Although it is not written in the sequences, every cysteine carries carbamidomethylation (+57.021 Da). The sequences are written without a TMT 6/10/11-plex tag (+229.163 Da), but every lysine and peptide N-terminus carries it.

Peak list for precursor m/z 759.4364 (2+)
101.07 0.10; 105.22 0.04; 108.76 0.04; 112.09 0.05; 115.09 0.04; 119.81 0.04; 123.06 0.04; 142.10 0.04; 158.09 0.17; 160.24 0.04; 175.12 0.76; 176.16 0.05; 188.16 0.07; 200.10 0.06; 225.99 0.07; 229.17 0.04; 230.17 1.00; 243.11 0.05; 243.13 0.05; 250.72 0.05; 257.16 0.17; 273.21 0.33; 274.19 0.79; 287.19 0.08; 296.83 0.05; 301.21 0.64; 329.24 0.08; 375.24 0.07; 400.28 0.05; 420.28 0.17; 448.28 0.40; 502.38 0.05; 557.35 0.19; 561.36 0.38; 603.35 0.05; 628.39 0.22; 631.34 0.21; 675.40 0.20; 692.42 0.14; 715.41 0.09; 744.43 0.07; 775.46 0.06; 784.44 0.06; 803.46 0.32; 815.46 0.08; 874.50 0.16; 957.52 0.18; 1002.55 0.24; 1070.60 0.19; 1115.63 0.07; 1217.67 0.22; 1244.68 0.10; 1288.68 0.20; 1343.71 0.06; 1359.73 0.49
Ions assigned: Q immonium (101.07) | R-NH3 immonium (112.09) | y1-NH3 (158.09) | y1 (175.12) | int(QA) (200.10) | whole tag (230.17) | int(NQ) (243.11) | int(IE) (243.13) | y2-NH3 (257.16) | a1 (273.21) | y2 (274.19) | b1 (301.21) | a2 (420.28) | b2 (448.28) | b3 (561.36) | b4 (675.40) | y6 (715.41) | a5 (775.46) | b5 (803.46) | b6 (874.50) | y8 (957.52) | b7 (1002.55) | y9 (1070.60) | b8 (1115.63) | y10 (1217.67) | b9 (1244.68)
Suggested sequence: AFLNQAQIEVR (confident)
Mass error: +1.2 ppm
Share of listed intensity explained: 72%
Bond coverage: 10 of 10
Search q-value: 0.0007
Protein: Dual specificity tyrosine-phosphorylation-regulated kinase 1A (DYRK1A, Q13627)
Organism: Homo sapiens
Neutral mass: 1516.858 Da
Order not fixed by the main ion series: none

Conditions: The sample was sourced from Homo sapiens. Conditions of this sample: material: lysate mix of HEK293, K-562, HepG2 cells and placenta; method: kinobeads pull-down, TMT labelled. Enzymatic digestion was performed using trypsin.